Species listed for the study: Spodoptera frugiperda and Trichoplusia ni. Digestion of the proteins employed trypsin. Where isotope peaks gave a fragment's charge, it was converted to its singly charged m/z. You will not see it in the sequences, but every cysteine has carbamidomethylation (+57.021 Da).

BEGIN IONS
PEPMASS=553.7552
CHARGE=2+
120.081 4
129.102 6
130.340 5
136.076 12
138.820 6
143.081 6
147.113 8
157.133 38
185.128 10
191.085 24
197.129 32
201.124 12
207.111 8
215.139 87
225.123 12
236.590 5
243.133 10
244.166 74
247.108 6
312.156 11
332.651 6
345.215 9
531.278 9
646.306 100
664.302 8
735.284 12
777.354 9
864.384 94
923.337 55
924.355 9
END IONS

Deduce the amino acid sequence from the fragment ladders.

The precursor at m/z 553.7552, charge 2+, has a neutral mass of 1105.496 Da.

y series | from C-terminus | start H2O + H+ (19.018):
y1 147.113: +128.095 = K
y2 244.166: +97.053 = P
y3 345.215: +101.049 = T
y ion 531.278: +186.063 = a gap that may be W, or A + D, or E + G (this step gives no order)
y ion 646.306: +115.028 = D
y ion 777.354: +131.048 = M
y ion 864.384: +87.030 = S
Step from the last y ion to MH+: 242.12 = a gap that may be E + L/I, or K + N, or N + Q (this step gives no order)

That gives {242.12}SMD{186.063}TPK; these steps do not settle the rest.

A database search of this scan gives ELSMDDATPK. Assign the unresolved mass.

242.12 Da is EL, whose residues add up to 242.127.
186.063 Da is DA, whose residues add up to 186.064.
Whole peptide: calculated 1105.496 Da, measured 1105.496.

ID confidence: 99%
Assigned peaks: y1+ +K 147.113; y2+ +P 244.166; y3+ +T 345.215; y5+ +DA 531.278; y6+ +D 646.306; y7+ +M 777.354; y8+ +S 864.384; b2+ +EL 243.133; y1-H2O+ 129.102; b2-H2O+ 225.123; b3-H2O+ 312.156; a2+ 215.139; int LS 201.124